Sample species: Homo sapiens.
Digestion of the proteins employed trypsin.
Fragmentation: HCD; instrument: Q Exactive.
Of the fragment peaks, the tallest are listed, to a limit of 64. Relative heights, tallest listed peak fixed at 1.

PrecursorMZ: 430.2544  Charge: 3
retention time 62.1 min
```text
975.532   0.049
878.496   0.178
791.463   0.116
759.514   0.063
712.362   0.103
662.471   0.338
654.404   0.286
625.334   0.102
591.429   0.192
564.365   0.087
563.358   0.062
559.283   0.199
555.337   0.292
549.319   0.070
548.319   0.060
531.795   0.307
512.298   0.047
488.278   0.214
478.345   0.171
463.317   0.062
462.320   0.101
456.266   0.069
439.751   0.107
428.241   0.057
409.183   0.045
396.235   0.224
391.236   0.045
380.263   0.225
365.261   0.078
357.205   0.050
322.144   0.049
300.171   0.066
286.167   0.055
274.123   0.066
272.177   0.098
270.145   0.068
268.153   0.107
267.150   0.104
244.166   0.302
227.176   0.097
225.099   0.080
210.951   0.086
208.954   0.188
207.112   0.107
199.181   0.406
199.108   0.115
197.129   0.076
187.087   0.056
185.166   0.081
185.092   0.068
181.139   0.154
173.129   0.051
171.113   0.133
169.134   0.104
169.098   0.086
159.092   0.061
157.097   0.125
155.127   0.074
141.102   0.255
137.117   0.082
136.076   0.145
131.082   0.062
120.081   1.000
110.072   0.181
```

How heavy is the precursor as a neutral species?
Computed: 1287.741 Da. Method: (m/z − 1.00728) × 3.

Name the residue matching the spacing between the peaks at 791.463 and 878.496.
The gap comes to 87.033. The residue that fits is serine (S), residue mass 87.032.

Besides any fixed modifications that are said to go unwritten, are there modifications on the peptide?
Yes, it carries a heavy SILAC label on R11.

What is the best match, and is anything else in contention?
LLSPSHVVQFR(+6)
Probability: 99%

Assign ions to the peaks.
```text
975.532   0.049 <unknown>
878.496   0.178 <y7>
791.463   0.116 <y6>
759.514   0.063 <unknown>
712.362   0.103 <unknown>
662.471   0.338 <unknown>
654.404   0.286 <y5>
625.334   0.102 <unknown>
591.429   0.192 <unknown>
564.365   0.087 <unknown>
563.358   0.062 <unknown>
559.283   0.199 <unknown>
555.337   0.292 <y4>
549.319   0.070 <unknown>
548.319   0.060 <unknown>
531.795   0.307 <y9(2+)>
512.298   0.047 <unknown>
488.278   0.214 <y8(2+)>
478.345   0.171 <unknown>
463.317   0.062 <unknown>
462.320   0.101 <unknown>
456.266   0.069 <y3>
439.751   0.107 <y7(2+)>
428.241   0.057 <unknown>
409.183   0.045 <internal SPSH>
396.235   0.224 <y6(2+)>
391.236   0.045 <unknown>
380.263   0.225 <unknown>
365.261   0.078 <unknown>
357.205   0.050 <unknown>
322.144   0.049 <unknown>
300.171   0.066 <unknown>
286.167   0.055 <unknown>
274.123   0.066 <unknown>
272.177   0.098 <unknown>
270.145   0.068 <unknown>
268.153   0.107 <unknown>
267.150   0.104 <unknown>
244.166   0.302 <unknown>
227.176   0.097 <b2>
225.099   0.080 <internal SH>
210.951   0.086 <unknown>
208.954   0.188 <unknown>
207.112   0.107 <unknown>
199.181   0.406 <a2>
199.108   0.115 <unknown>
197.129   0.076 <unknown>
187.087   0.056 <unknown>
185.166   0.081 <unknown>
185.092   0.068 <internal SP>
181.139   0.154 <y1>
173.129   0.051 <unknown>
171.113   0.133 <unknown>
169.134   0.104 <unknown>
169.098   0.086 <unknown>
159.092   0.061 <unknown>
157.097   0.125 <internal SP-CO>
155.127   0.074 <unknown>
141.102   0.255 <unknown>
137.117   0.082 <unknown>
136.076   0.145 <unknown>
131.082   0.062 <unknown>
120.081   1.000 <imm F>
110.072   0.181 <imm H>
```